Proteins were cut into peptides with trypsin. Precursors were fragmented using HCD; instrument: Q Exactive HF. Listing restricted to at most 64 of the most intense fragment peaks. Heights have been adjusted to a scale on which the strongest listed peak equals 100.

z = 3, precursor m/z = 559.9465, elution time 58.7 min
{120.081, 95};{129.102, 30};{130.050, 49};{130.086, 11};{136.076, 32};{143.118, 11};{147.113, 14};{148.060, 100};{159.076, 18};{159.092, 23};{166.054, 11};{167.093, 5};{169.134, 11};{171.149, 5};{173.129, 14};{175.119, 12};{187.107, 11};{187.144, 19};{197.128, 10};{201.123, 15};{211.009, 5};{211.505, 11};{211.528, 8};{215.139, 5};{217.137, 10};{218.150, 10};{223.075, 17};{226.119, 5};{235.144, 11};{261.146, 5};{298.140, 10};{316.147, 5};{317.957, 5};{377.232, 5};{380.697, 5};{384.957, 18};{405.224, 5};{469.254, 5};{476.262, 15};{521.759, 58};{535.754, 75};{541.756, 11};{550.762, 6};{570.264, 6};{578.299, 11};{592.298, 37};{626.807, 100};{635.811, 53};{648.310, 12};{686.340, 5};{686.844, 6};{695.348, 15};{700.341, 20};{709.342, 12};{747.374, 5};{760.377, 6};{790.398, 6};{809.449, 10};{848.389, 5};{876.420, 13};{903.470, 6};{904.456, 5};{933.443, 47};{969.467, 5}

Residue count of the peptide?
16 residues long.

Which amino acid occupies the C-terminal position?
Glutamate (E).

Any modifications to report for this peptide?
Negative.

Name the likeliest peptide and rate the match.
LGPHAGDVEGHLSFLE (almost certain, 99%)

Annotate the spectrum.
148.060 = y1 +E, 261.146 = y2 +L, 405.224 = b4, 476.262 = b5 +A, 648.310 = b7 +GD, 747.374 = b8 +V, 876.420 = b9 +E, 933.443 = b10 +G, 535.754 = b11(2+) +H, 592.298 = b12(2+) +L, 635.811 = b13(2+) +S, 709.342 = b14(2+) +F, 130.050 = y1-H2O, 626.807 = b13-H2O(2+), 700.341 = b14-H2O(2+), 143.118 = a2, 377.232 = a4, 173.129 = internal LS-CO, 201.123 = internal LS, 120.081 = F immonium